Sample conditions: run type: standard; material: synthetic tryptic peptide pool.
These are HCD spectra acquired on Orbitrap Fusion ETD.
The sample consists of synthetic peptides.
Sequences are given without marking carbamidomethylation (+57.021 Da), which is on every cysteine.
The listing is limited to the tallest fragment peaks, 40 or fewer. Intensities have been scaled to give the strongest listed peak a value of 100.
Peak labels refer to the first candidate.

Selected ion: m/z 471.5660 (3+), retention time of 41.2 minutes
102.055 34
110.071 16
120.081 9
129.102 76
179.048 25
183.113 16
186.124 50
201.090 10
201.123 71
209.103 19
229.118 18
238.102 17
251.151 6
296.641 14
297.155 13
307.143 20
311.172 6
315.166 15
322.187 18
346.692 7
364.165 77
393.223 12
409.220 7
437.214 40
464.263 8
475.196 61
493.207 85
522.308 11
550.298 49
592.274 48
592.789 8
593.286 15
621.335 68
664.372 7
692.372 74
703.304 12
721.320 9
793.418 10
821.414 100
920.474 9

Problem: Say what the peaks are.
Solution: y1 at 179.048, y2 at 307.143, y3 at 364.165, y4 at 493.207, y5 at 592.274, y5²⁺ at 296.641, y6 at 721.320, y11²⁺ at 592.789, b2 at 229.118, b4 at 437.214, b5 at 550.298, b6 at 621.335, b6²⁺ at 311.172, b7 at 692.372, b7²⁺ at 346.692, b8 at 821.414, b9 at 920.474, y4-H2O at 475.196, y4-H2O²⁺ at 238.102, y6-H2O at 703.304, a2 at 201.123, a4 at 409.220, a5 at 522.308, a7 at 664.372, a8 at 793.418, int(GK) at 186.124, int(AE) at 201.090, int(AH) at 209.103, int(HL) at 251.151, int(EGK-H2O) at 297.155, int(EGK) at 315.166, int(LAH) at 322.187, int(AHLA) at 393.223, Imm-E at 102.055, Imm-H at 110.071, y5 M+1 at 593.286

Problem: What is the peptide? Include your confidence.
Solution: {"DLAHLAAEVEGKC": "firm"}

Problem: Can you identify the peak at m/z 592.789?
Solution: m/z 592.789 = y11²⁺; the last 11 residues (AHLAAEVEGKC), charge 2+.

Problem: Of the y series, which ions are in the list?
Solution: y1, y2, y3, y4, y5, y6 and y11.

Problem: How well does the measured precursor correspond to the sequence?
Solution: Error -0.3 ppm vs. calculated m/z 471.5661.

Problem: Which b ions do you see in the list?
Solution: b2, b4, b5, b6, b7, b8 and b9.